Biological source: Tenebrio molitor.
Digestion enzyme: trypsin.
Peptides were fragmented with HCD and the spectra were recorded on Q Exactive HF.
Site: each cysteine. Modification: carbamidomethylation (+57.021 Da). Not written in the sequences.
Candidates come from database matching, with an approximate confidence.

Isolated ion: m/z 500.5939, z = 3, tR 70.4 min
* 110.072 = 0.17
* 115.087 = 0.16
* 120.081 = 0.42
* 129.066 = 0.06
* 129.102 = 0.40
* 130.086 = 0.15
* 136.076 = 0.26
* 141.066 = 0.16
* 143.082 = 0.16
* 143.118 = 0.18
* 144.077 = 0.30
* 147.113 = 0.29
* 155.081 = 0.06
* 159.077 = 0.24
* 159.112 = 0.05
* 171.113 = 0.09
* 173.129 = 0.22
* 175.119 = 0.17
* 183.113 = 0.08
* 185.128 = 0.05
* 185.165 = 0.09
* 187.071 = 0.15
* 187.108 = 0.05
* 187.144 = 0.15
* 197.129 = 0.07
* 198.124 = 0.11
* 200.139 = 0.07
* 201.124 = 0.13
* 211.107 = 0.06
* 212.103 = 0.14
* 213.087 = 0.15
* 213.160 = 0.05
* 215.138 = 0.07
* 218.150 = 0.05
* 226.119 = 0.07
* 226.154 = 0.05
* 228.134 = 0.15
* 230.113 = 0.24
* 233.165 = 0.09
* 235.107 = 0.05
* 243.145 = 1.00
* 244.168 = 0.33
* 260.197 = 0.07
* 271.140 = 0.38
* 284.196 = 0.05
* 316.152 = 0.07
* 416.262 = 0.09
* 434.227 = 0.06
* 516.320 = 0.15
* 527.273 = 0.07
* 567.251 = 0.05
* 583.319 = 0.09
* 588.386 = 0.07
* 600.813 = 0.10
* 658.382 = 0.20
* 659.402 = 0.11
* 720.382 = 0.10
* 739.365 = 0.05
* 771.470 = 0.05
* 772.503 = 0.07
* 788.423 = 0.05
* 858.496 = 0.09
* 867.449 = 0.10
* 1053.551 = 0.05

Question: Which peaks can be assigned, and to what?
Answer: y1 +K (147.113), y2 +L (260.197), y5 +GEH (583.319), y6 +H (720.382), y7 +F (867.449), y7++ (434.227), y9 +SV (1053.551), y9++ (527.273), y10++ +F (600.813), b2 +GE (187.071), y1-H2O (129.102), y1-NH3 (130.086), a2 (159.077), immonium H (110.072), immonium F (120.081)

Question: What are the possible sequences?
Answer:
1. GEIFSVFHGEHLK (almost certain, 99%)

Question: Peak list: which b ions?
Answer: b2.